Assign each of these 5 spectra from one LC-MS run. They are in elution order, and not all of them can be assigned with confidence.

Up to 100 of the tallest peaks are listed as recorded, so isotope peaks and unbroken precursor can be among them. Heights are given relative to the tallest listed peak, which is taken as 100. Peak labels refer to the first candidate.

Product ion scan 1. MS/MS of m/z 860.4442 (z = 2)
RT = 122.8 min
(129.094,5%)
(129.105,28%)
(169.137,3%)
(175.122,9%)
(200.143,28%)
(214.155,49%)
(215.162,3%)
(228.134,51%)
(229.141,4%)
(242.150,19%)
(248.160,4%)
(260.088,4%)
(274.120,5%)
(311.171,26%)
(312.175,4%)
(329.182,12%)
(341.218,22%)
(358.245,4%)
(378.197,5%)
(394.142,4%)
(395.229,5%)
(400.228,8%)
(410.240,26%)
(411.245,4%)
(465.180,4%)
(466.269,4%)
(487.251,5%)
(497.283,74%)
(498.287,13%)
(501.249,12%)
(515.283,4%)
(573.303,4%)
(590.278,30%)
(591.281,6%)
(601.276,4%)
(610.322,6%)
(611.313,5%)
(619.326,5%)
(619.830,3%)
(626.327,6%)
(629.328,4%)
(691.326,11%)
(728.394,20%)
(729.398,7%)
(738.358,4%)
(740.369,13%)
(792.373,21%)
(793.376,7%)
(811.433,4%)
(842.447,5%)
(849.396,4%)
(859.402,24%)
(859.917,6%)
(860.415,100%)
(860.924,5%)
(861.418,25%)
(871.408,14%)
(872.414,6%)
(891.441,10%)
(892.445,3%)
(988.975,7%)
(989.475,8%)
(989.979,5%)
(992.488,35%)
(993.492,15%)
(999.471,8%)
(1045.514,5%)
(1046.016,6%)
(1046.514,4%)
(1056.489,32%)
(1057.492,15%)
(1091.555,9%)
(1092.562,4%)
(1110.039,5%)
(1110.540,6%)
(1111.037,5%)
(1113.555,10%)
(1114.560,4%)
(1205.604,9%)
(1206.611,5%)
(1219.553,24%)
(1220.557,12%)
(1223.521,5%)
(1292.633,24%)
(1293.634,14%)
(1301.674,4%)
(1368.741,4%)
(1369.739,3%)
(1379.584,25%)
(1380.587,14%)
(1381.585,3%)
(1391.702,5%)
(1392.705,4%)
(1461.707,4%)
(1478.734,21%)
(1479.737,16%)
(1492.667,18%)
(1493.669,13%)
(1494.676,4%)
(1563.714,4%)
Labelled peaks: {"378.197": "y4", "590.278": "y6 +PD", "691.326": "y7 +T", "792.373": "y8 +T", "891.441": "y9 +V", "992.488": "y10 +T", "1091.555": "y11 +V", "1205.604": "y12 +N", "1292.633": "y13 +S", "1391.702": "y14 +V", "1478.734": "y15 +S", "242.150": "b2 +[Carbamidomethyl]-AI", "329.182": "b3 +S", "515.283": "b5 +VS", "629.328": "b6 +N", "728.394": "b7 +V", "1461.707": "y15-17", "311.171": "b3-18", "410.240": "b4-18", "611.313": "b6-18", "811.433": "b8-18", "214.155": "a2", "260.088": "int. DGS", "312.175": "b3-18 M+1", "411.245": "b4-18 M+1", "591.281": "y6 M+1", "729.398": "b7 M+1", "793.376": "y8 M+1", "892.445": "y9 M+1", "993.492": "y10 M+1", "1092.562": "y11 M+1", "1206.611": "y12 M+1", "1293.634": "y13 M+1", "1392.705": "y14 M+1", "1479.737": "y15 M+1"}
Proposed peptide: [Carbamidomethyl]-AISVSNVTVTTPDGSSK, 70%

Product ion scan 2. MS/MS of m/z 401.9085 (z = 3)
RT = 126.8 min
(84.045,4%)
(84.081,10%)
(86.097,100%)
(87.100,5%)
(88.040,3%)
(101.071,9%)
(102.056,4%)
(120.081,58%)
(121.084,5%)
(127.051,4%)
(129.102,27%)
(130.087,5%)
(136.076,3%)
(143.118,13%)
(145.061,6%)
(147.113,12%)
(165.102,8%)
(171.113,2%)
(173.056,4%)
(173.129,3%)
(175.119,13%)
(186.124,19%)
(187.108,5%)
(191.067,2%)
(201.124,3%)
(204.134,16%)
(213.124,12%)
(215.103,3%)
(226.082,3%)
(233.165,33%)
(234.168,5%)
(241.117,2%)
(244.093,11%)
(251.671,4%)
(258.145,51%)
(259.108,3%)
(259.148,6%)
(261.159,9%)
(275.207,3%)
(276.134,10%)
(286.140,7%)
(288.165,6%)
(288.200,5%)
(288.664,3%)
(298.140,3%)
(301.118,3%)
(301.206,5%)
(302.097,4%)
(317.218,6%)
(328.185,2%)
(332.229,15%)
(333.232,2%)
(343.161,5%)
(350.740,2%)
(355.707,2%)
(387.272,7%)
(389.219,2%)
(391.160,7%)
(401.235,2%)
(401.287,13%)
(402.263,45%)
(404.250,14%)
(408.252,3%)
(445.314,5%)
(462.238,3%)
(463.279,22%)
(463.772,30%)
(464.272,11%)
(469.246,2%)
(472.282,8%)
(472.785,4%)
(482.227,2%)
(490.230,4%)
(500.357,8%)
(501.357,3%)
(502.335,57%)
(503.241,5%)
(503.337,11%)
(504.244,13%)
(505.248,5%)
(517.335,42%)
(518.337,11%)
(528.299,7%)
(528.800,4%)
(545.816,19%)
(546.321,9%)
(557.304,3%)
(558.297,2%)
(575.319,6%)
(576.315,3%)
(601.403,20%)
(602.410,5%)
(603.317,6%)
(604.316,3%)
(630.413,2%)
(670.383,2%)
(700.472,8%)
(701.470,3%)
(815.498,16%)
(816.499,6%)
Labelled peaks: {"147.113": "y1 +K", "317.218": "y3 +VA", "445.314": "y4 +K", "601.403": "y5 +R", "301.206": "y5(2+)", "700.472": "y6 +V", "350.740": "y6(2+)", "815.498": "y7 +D", "408.252": "y7(2+)", "201.124": "b2 +IS", "528.299": "b10(2+)", "129.102": "y1-18", "130.087": "y1-17", "173.129": "a2", "302.097": "int. ADD", "84.081": "Imm-K-17", "86.097": "Imm-L/I", "88.040": "Imm-D", "87.100": "Imm-L/I M+1", "528.800": "b10(2+) M+1", "602.410": "y5 M+1", "701.470": "y6 M+1", "816.499": "y7 M+1"}
Proposed peptide: ISADDVRKVAK with an M+2 precursor, 35%

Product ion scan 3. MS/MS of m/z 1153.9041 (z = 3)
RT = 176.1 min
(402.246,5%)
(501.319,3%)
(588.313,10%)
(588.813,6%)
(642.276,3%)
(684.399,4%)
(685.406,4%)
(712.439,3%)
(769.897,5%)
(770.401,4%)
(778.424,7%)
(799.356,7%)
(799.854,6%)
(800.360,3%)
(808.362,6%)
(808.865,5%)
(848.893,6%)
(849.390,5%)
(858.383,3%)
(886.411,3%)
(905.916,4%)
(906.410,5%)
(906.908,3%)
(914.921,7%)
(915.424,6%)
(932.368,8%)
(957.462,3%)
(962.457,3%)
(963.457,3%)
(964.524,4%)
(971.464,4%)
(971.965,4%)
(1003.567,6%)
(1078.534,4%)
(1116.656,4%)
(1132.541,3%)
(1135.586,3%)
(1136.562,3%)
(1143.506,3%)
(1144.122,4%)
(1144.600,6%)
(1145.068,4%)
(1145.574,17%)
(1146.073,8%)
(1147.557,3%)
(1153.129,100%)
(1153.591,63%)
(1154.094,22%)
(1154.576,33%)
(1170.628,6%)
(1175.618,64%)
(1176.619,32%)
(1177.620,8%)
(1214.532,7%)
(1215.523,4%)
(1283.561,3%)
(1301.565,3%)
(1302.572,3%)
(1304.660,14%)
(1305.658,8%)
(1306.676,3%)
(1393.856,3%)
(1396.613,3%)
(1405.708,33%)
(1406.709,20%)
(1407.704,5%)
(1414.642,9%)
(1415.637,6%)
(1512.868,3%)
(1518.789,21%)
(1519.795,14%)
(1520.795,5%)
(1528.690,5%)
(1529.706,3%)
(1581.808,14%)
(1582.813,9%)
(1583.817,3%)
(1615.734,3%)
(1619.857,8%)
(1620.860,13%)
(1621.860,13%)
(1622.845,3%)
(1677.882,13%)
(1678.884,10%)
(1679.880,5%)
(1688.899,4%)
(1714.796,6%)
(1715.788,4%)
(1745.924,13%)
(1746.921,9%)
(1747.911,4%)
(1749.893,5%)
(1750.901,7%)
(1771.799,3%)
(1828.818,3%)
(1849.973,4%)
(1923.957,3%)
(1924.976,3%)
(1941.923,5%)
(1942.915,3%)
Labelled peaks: {"402.246": "y3 +NLR", "501.319": "y4 +V", "778.424": "y6 +NY", "964.524": "y8 +SV", "1175.618": "y10 +PN", "588.313": "y10(2+)", "1304.660": "y11 +E", "1405.708": "y12 +T", "1518.789": "y13 +I", "1688.899": "y15 +GI", "1745.924": "y16 +G", "1143.506": "b10", "1214.532": "b11 +A", "1301.565": "b12 +S", "1414.642": "b13 +I", "1528.690": "b14 +N", "1615.734": "b15 +S", "808.362": "b15(2+)", "1714.796": "b16 +V", "1771.799": "b17 +G", "886.411": "b17(2+)", "1828.818": "b18 +G", "914.921": "b18(2+)", "1941.923": "b19 +I", "971.464": "b19(2+)", "1078.534": "b21(2+) +IT", "1283.561": "b12-18", "642.276": "b12-18(2+)", "799.356": "b15-18(2+)", "848.893": "b16-18(2+)", "905.916": "b18-18(2+)", "906.410": "b18-17(2+)", "962.457": "b19-18(2+)", "588.813": "y10(2+) M+1", "799.854": "b15-18(2+) M+1", "800.360": "b15-18(2+) M+2", "808.865": "b15(2+) M+1", "849.390": "b16-18(2+) M+1", "906.908": "b18-17(2+) M+1", "915.424": "b18(2+) M+1", "971.965": "b19(2+) M+1", "1176.619": "y10 M+1", "1177.620": "y10 M+2", "1302.572": "b12 M+1", "1305.658": "y11 M+1", "1406.709": "y12 M+1", "1407.704": "y12 M+2", "1415.637": "b13 M+1", "1519.795": "y13 M+1", "1520.795": "y13 M+2", "1529.706": "b14 M+1", "1715.788": "b16 M+1", "1746.921": "y16 M+1", "1747.911": "y16 M+2", "1942.915": "b19 M+1"}
Proposed peptide: AAEYMTH[Carbamidomethyl]APNASINSVGGIITEPNSVNYVNLR, 45%; alternatively AAEYM[Carbamidomethyl]THAPNASINSVGGIITEPNSVNYVNLR, 10%; alternatively AAE[Carbamidomethyl]YMTHAPNASINSVGGIITEPNSVNYVNLR, 5%
Same sequence; the site is what is uncertain.

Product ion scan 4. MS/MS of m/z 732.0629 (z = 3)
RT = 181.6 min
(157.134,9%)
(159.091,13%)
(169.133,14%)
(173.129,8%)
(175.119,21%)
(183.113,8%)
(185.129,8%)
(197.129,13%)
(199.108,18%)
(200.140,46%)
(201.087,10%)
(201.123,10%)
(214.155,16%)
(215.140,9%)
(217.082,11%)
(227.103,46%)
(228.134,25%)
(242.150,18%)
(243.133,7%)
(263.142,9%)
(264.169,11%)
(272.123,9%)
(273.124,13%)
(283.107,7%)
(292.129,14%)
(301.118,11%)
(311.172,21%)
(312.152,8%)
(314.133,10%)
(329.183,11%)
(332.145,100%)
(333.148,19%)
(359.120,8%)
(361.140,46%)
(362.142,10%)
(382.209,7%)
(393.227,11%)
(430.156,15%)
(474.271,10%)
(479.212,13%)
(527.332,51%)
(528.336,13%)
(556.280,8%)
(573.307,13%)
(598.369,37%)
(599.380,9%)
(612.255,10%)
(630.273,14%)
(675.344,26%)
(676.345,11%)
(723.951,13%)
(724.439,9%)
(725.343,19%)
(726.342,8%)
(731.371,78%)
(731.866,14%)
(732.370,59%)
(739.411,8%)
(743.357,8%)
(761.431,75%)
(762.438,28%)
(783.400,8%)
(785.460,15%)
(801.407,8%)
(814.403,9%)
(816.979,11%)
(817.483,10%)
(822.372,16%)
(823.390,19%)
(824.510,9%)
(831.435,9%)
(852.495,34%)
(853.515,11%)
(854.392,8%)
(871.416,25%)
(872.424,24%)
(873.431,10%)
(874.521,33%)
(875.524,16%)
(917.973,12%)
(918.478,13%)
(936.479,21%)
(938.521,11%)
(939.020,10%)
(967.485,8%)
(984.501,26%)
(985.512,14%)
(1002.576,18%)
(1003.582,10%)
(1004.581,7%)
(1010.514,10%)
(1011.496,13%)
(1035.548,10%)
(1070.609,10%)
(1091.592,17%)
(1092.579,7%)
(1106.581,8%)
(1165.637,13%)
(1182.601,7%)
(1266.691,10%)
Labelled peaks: {"175.119": "y1 +R", "527.332": "y5", "264.169": "y5(2+)", "598.369": "y6 +A", "761.431": "y7 +Y", "874.521": "y8 +L", "1002.576": "y9 +Q", "1165.637": "y10 +Y", "1266.691": "y11 +T", "228.134": "b2 +NI", "329.183": "b3 +T", "814.403": "b8", "311.172": "b3-18", "312.152": "b3-17", "382.209": "b4-18", "200.140": "a2", "528.336": "y5 M+1", "762.438": "y7 M+1", "875.524": "y8 M+1", "1003.582": "y9 M+1", "1004.581": "y9 M+2"}
Proposed peptide: NITAGTQQLTYQLYAPALAR with an M+1 precursor, 99%

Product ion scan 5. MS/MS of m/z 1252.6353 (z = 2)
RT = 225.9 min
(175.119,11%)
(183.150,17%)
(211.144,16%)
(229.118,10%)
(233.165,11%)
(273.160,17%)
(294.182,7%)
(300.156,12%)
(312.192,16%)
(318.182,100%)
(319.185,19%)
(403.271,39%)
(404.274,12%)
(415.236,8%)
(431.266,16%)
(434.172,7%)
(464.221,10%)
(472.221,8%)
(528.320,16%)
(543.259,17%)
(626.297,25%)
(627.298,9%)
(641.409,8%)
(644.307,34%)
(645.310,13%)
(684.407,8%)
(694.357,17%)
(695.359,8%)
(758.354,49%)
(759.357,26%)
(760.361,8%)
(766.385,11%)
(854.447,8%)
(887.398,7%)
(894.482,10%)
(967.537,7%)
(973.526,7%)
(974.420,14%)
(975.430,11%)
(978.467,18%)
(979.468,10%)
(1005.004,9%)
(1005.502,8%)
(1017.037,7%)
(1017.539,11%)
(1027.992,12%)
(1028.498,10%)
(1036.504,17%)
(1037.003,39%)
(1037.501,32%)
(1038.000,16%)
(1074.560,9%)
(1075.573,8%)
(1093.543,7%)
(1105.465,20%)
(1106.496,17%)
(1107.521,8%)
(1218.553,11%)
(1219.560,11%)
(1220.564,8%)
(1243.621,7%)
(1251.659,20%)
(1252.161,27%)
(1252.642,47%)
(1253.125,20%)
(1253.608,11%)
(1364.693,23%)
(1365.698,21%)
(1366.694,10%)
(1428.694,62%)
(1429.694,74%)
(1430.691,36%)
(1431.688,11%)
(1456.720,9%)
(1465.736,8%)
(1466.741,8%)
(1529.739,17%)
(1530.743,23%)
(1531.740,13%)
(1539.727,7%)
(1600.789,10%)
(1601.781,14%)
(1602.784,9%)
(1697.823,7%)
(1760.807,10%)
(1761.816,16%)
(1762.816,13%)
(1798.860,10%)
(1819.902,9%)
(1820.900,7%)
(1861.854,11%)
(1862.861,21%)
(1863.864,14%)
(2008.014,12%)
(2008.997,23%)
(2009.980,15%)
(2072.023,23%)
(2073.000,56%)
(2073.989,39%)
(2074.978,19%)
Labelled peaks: {"758.354": "y6", "887.398": "y7 +E", "974.420": "y8 +S", "1105.465": "y9 +M", "1218.553": "y10 +I", "1428.694": "y12 +PI", "1529.739": "y13 +T", "1600.789": "y14 +A", "1760.807": "y15 +C[Carbamidomethyl]", "1861.854": "y16 +T", "1036.504": "y18(2+) +PI", "318.182": "b3 +IGF", "431.266": "b4 +I", "528.320": "b5 +P", "641.409": "b6 +I", "973.526": "b9 +TC[Carbamidomethyl]A", "1074.560": "b10 +T", "694.357": "y6-64", "1364.693": "y12-64", "1465.736": "y13-64", "1027.992": "y18-17(2+)", "403.271": "a4", "294.182": "int. PIT-18", "312.192": "int. PIT", "415.236": "int. GFIP", "434.172": "int. TC[Carbamidomethyl]AT", "472.221": "int. PITC[Carbamidomethyl]", "543.259": "int. PITC[Carbamidomethyl]A", "644.307": "int. PITC[Carbamidomethyl]AT", "319.185": "b3 M+1", "404.274": "a4 M+1", "645.310": "int. PITC[Carbamidomethyl]AT M+1", "695.359": "y6-64 M+1", "759.357": "y6 M+1", "760.361": "y6 M+2", "975.430": "y8 M+1", "1028.498": "y18-17(2+) M+1", "1037.003": "y18(2+) M+1", "1037.501": "y18(2+) M+2", "1038.000": "y18(2+) M+3", "1219.560": "y10 M+1", "1220.564": "y10 M+2", "1365.698": "y12-64 M+1", "1366.694": "y12-64 M+2", "1429.694": "y12 M+1", "1430.691": "y12 M+2", "1431.688": "y12 M+3", "1466.741": "y13-64 M+1", "1530.743": "y13 M+1", "1531.740": "y13 M+2", "1601.781": "y14 M+1", "1602.784": "y14 M+2", "1761.816": "y15 M+1", "1762.816": "y15 M+2", "1862.861": "y16 M+1", "1863.864": "y16 M+2"}
Proposed peptide: IGFIPITC[Carbamidomethyl]ATPIIMSEPM[Oxidation]GFYK with an M+2 precursor, 95%

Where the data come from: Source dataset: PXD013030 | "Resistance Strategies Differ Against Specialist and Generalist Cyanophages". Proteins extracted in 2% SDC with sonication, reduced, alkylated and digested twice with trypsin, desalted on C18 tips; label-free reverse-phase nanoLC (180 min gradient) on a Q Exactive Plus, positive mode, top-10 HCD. The sample: organism: Synechococcus; treatment: cyanophage infection. Digestion protease: trypsin. Fragmented using HCD.